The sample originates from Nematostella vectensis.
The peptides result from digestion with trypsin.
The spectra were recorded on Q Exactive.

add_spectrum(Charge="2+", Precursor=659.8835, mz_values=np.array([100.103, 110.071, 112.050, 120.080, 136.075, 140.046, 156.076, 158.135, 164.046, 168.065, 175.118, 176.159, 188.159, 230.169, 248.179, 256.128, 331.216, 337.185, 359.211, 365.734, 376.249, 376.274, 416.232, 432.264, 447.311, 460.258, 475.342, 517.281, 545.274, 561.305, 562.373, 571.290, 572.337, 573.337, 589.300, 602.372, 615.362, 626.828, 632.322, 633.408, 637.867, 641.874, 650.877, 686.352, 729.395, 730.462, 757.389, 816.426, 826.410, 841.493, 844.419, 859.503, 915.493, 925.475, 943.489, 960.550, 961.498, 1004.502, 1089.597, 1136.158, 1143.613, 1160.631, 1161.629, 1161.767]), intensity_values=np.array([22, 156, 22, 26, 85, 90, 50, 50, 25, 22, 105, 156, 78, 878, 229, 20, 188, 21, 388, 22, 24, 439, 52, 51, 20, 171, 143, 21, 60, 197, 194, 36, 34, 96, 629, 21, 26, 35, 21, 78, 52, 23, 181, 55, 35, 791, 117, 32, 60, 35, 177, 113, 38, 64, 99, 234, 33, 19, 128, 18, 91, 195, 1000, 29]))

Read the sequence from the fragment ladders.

With m/z 659.8835 and charge 2+, the precursor has a neutral mass of 1317.752 Da.

y ions: C-terminus first, starting mass water plus a proton (19.018):
y1 376.274: +357.256 = K(+229.16)
y2 475.342: +99.068 = V
y3 562.373: +87.031 = S
y4 633.408: +71.035 = A
y5 730.462: +97.054 = P
y6 859.503: +129.041 = E
y7 960.550: +101.047 = T
Interval from the last y ion to the full peptide (MH+): 358.21 = E with the terminal +229.16

b series read N-terminus first; origin at a proton (1.007):
b1 359.211: +358.204 = E with the terminal +229.16
b2 460.258: +101.047 = T
b3 589.300: +129.042 = E
b4 686.352: +97.052 = P
b5 757.389: +71.037 = A
b6 844.419: +87.030 = S
b7 943.489: +99.070 = V
Final b -> MH+ less water: 357.26 = K(+229.16)

Matched peptide: [TMT6plex]-ETEPASVK[TMT6plex]. Calculated mass: 1317.755 Da.

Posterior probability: 0.99
Fragment assignments: 230.169 -> intact tag; 256.128 -> PAS internal; 331.216 -> a1+; 359.211 -> b1+; 365.734 -> y5++; 376.274 -> y1+; 432.264 -> a2+; 460.258 -> b2+; 475.342 -> y2+; 561.305 -> a3+; 562.373 -> y3+; 571.290 -> b3-H2O+; 589.300 -> b3+; 633.408 -> y4+; 650.877 -> precursor-H2O++; 686.352 -> b4+; 729.395 -> a5+; 730.462 -> y5+; 757.389 -> b5+; 816.426 -> a6+; 826.410 -> b6-H2O+; 841.493 -> y6-H2O+; 844.419 -> b6+; 859.503 -> y6+; 915.493 -> a7+; 925.475 -> b7-H2O+; 943.489 -> b7+; 960.550 -> y7+